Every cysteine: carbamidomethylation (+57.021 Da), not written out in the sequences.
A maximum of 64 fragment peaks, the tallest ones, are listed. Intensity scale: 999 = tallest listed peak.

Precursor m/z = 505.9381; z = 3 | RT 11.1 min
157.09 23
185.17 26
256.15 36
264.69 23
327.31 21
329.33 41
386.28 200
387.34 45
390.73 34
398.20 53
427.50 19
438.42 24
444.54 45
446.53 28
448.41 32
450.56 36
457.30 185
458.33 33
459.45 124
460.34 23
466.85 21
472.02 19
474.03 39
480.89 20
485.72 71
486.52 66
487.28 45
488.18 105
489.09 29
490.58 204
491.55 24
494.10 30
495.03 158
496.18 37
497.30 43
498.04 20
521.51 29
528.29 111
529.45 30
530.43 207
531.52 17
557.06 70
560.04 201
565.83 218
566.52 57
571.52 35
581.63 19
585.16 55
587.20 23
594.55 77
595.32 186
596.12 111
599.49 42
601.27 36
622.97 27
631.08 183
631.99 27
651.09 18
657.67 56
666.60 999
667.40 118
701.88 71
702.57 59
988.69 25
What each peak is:
b2 185.17
b3 256.15
b4 327.31
y3 329.33
y4 386.28
y4 isotope 387.34
b5 398.20
y5 457.30
y5 isotope 458.33
b9²⁺ 459.45
b10²⁺ 495.03
y6 528.29
y6 isotope 529.45
b11²⁺ 530.43
y11²⁺ 560.04
b12²⁺ 565.83
y12²⁺ 595.32
y7 599.49
b14²⁺ 622.97
y13²⁺ 631.08
y14²⁺ 666.60
y15²⁺ 701.88
b10 988.69
Match: LAAAAFRDTAAAGGPR
ID confidence: very high, 99%
Modified residues: none | Elemental formula: C65H106N22O20 | Share of listed intensity explained: 63% | Protein: RRM domain-containing protein (CHLRE_10g462250v5, A0A2K3DBZ4) | Position in protein: 290-305 | Species: Chlamydomonas reinhardtii | Residues whose order the peaks leave open: F6-T9, P15-R16

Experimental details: Source species: Chlamydomonas reinhardtii. Cells after 1 h high light disrupted by airbrush, Triton X-100 solubilised; FLAG (M2) immunoprecipitation, 3xFLAG peptide elution, SDS-PAGE, in-gel trypsin digestion; LC-MS/MS on Orbitrap Elite; Mascot search against Chlamydomonas genome v5.5. The protease here was trypsin. Method used for fragmentation: CID. MS2 resolution: low (0.5 m/z tolerance).